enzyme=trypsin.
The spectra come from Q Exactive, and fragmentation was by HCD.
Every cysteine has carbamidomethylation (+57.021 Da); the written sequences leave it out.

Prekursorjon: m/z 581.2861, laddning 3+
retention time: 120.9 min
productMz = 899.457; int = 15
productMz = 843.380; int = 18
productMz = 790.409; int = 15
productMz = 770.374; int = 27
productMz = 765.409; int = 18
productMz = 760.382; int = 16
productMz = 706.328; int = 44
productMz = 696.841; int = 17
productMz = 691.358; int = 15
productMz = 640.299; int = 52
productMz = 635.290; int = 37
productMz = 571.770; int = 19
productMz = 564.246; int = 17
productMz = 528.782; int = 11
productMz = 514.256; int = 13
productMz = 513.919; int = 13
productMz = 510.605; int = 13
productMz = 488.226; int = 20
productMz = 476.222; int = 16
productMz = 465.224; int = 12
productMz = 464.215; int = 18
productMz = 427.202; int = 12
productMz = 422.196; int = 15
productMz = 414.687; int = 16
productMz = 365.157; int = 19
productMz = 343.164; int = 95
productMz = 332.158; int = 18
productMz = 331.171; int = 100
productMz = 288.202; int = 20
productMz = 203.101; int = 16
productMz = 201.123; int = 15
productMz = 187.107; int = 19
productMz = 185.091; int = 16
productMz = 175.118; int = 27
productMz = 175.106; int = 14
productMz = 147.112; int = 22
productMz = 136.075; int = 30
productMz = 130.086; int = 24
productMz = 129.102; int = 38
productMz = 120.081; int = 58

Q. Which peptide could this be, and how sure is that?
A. {"TTFLHEAVHAAQTCR": 0.99}

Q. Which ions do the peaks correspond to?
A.
* 175.12 = y1 +R
* 635.29 = y5
* 706.33 = y6 +A
* 843.38 = y7 +H
* 422.20 = y7^2
* 571.77 = y10^2 +EAV
* 640.30 = y11^2 +H
* 696.84 = y12^2 +L
* 770.37 = y13^2 +F
* 513.92 = y13^3
* 203.10 = b2 +TT
* 899.46 = b8
* 185.09 = b2-H2O
* 332.16 = b3-H2O
* 175.11 = a2
* 120.08 = F immonium
* 514.26 = y13^3 13C